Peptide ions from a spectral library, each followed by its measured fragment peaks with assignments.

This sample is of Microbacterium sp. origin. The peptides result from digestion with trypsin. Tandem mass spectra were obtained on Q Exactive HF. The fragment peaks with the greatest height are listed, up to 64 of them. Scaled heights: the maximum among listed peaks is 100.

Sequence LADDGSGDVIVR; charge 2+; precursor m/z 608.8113
86.0969:100 immonium L/I
157.1334:75 a2
175.1184:22 y1
185.1283:50 b2
212.7603:50
317.3262:15
658.3901:18 y6
703.3932:18
802.4397:47 y8
917.4648:45 y9
1032.5013:61 y10
1103.5347:25 y11
Probability correct: 0.99